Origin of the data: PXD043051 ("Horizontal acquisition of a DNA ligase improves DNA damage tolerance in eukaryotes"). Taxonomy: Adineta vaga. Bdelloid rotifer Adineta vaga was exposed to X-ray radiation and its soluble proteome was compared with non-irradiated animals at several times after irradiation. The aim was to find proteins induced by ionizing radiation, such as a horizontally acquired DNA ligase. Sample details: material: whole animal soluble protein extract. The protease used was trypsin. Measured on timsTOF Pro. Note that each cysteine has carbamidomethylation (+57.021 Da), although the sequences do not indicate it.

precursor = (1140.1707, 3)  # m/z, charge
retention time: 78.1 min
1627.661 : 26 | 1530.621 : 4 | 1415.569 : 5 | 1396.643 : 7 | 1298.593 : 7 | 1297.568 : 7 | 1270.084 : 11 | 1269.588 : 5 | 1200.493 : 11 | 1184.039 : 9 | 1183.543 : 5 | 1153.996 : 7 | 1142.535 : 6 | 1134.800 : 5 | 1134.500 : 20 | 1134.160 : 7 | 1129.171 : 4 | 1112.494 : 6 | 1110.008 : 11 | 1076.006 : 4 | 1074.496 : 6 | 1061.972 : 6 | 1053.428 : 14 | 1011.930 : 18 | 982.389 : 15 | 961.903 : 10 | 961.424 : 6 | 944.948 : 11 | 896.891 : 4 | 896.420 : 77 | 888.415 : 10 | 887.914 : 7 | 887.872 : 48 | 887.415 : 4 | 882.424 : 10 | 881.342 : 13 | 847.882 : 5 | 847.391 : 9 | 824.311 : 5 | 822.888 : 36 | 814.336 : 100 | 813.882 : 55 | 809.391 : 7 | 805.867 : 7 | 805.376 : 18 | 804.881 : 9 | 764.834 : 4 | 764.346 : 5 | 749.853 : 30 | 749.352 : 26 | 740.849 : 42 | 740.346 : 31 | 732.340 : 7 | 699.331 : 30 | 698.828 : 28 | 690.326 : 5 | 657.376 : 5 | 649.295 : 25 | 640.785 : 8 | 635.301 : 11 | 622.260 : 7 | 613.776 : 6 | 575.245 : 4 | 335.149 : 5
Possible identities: {"QTFPGHESDINAVTFFPN[+0.9840]GSAFATGSDDATCR": 0.98}
Intensity explained: 84% | Bonds covered: 17 of 31 | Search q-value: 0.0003 | Neutral mass: 3417.490 Da
Peak identities:
335.149  y2
622.260  y5
824.311  y7
881.342  y8
982.389  y9
1053.428  y10
1200.493  y11
1415.569  y14
1530.621  y15
1627.661  y16
814.336  y16(2+)
887.872  y17(2+)
1011.930  y19(2+)
1153.996  y22(2+)
1112.494  b10
613.776  b11(2+)
1297.568  b12
649.295  b12(2+)
1396.643  b13
698.828  b13(2+)
749.352  b14(2+)
822.888  b15(2+)
896.420  b16(2+)
944.948  b17(2+)
1074.496  b20(2+)
1110.008  b21(2+)
1183.543  b22(2+)
1269.588  b24(2+)
640.785  b12-NH3(2+)
740.346  b14-H2O(2+)
740.849  b14-NH3(2+)
813.882  b15-H2O(2+)
887.415  b16-H2O(2+)
887.914  b16-NH3(2+)
1134.160  precursor-H2O(3+)
1134.500  precursor-NH3(3+)
575.245  int. PN[+0.9840]GSAF
699.331  b13(2+) isotope
749.853  b14(2+) isotope
888.415  b16-NH3(2+) isotope
1184.039  b22(2+) isotope
1270.084  b24(2+) isotope